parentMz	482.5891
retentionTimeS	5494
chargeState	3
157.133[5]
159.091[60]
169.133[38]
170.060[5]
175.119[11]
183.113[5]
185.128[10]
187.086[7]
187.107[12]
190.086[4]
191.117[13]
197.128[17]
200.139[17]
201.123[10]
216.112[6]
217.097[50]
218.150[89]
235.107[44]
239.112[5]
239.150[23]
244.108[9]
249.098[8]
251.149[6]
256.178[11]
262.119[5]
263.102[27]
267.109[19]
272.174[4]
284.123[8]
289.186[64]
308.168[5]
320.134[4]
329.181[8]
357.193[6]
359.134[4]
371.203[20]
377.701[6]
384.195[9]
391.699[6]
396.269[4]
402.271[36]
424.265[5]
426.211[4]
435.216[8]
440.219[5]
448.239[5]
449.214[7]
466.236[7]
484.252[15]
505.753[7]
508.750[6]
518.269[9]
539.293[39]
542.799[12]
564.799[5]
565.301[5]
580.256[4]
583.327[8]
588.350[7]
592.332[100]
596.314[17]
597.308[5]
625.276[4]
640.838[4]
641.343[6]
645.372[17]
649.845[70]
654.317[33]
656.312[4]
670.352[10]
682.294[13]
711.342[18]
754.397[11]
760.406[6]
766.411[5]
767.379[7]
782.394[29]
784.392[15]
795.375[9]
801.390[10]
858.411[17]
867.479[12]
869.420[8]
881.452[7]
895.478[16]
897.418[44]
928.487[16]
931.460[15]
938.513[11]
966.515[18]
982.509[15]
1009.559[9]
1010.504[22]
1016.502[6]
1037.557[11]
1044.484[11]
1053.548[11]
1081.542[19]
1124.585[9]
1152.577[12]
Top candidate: FDVRPADGWLAAK 99%
Theoretical neutral mass: 1444.7463 Da
Precursor error: -0.6 ppm
Intensity explained: 48%
Source protein: Sugar ABC transporter, ATP-binding protein (SPO0378, Q5LXG3)
Location: 392-404
Organism: Ruegeria pomeroyi
Precursor neutral mass: 1444.745 Da
Stretches of unproven order: A12-K13
Peak annotations: 218.15 y2; 289.19 y3; 402.27 y4; 588.35 y5; 645.37 y6; 760.41 y7; 928.49 y9; 542.80 y10++; 592.33 y11++; 649.85 y12++; 263.10 b2; 518.27 b4; 308.17 b5++; 801.39 b7; 858.41 b8; 1044.48 b9; 200.14 y2-H2O; 201.12 y2-NH3; 583.33 y11-H2O++; 640.84 y12-H2O++; 597.31 b5-H2O; 235.11 a2; 157.13 int. LA-CO; 185.13 int. LA; 216.11 int. GW-CO; 244.11 int. GW; 256.18 int. VR; 284.12 int. PAD; 357.19 int. GWL; 359.13 int. DGW; 371.20 int. DVR; 424.27 int. VRPA; 159.09 Imm-W; 641.34 y12-H2O++ isotope
Probable second peptide in the scan: GGMEHLGLPVFNSVHEAK (4+), giving 484.25 y4; 625.28 b6; 670.35 y6; 682.29 b7; 784.39 y7; 795.38 b8; 931.46 y8

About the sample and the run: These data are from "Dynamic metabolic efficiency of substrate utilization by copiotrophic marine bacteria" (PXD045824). The study's record names Alteromonas macleodii and Ruegeria pomeroyi DSS-3. Sample conditions: strain: DSS-3; material: cells; medium: acetate. Enzymatic digestion was performed using trypsin. Note that the instrument was Orbitrap Fusion.